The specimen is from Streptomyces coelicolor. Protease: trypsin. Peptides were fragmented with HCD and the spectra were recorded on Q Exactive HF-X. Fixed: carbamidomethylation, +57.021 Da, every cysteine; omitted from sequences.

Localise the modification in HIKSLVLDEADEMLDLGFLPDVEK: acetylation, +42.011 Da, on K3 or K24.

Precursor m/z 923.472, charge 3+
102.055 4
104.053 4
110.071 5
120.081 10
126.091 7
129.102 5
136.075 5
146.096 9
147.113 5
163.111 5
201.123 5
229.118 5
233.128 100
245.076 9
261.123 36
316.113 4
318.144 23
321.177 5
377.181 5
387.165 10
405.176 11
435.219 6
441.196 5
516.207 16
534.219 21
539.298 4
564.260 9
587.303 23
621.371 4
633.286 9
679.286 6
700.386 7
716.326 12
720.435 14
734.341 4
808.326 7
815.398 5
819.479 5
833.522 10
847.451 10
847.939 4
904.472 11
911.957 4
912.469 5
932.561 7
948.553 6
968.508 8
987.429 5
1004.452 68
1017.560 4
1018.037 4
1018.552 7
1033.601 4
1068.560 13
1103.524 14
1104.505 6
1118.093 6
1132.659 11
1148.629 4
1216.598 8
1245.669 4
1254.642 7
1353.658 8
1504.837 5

Compatible with y5 at 587.303, b6 at 720.435 and y8 at 904.472: K3. Not compatible: K24. The modification resides on K3; written in full, HIK(ac)SLVLDEADEMLDLGFLPDVEK.

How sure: high, 98%
Explained peaks: 102.055 [imm E]; 104.053 [imm M]; 110.071 [imm H]; 120.081 [imm F]; 126.091 [imm K(ac)-NH3]; 129.102 [y1-H2O]; 147.113 [y1]; 539.298 [b9 2+]; 587.303 [y5]; 621.371 [b5]; 700.386 [y6]; 720.435 [b6]; 833.522 [b7]; 847.451 [y7]; 904.472 [y8]; 948.553 [b8]; 1017.560 [y9]; 1148.629 [b10]; 1245.669 [y11]